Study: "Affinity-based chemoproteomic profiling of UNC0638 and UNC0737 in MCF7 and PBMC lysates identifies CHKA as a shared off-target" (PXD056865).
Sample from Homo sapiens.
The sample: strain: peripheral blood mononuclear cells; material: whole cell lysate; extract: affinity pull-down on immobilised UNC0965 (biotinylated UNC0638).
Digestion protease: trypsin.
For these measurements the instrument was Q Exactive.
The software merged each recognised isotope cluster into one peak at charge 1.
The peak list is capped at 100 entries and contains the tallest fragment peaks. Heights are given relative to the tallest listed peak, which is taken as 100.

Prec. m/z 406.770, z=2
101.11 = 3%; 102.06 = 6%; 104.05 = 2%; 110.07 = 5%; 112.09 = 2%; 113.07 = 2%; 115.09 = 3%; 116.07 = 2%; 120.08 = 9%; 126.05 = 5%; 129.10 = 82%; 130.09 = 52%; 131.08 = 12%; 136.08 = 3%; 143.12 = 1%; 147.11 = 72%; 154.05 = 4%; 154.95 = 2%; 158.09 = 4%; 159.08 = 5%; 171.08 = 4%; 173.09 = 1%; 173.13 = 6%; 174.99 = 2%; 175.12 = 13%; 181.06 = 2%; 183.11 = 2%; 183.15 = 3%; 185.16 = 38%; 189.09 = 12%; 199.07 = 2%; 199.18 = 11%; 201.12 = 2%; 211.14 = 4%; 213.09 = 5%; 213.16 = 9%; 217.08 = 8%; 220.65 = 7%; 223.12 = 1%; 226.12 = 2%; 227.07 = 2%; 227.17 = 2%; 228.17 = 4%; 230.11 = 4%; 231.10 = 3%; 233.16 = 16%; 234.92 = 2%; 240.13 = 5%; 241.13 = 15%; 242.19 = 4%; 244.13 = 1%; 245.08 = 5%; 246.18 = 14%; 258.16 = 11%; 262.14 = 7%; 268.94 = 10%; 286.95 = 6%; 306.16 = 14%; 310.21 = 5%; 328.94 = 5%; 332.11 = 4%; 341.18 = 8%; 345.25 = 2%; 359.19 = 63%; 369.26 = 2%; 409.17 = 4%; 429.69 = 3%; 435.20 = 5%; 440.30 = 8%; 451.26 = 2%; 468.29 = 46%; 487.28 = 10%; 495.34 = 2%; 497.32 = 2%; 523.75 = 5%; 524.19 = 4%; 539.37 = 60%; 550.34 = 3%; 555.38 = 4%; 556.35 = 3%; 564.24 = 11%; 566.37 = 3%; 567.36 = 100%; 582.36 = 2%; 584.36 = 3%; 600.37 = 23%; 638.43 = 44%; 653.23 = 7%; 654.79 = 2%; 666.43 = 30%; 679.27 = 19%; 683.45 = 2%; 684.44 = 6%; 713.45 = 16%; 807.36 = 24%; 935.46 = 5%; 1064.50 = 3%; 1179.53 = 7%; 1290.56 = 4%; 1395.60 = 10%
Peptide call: TRPLVVK (confidence 90%)
Modifications: none | Chemical formula: C37H69N11O9 | Theoretical neutral mass: 811.5280 Da | Protein's organism: Homo sapiens | Residues the ladder does not order: T1-R2, P3-L4
Peak annotations:
| m/z | ion |
|---|---|
| 101.11 | K immonium |
| 112.09 | R-NH3 immonium |
| 129.10 | y1-H2O |
| 130.09 | y1-NH3 |
| 147.11 | y1 |
| 228.17 | y2-H2O |
| 241.13 | b2-NH3 |
| 246.18 | y2 |
| 258.16 | b2 |
| 310.21 | internal PLV |
| 345.25 | y3 |
| 440.30 | a4 |
| 451.26 | b4-NH3 |
| 468.29 | b4 |
| 539.37 | a5 |
| 550.34 | b5-NH3 |
| 555.38 | y5 |
| 567.36 | b5 |
| 638.43 | a6 |
| 666.43 | b6 |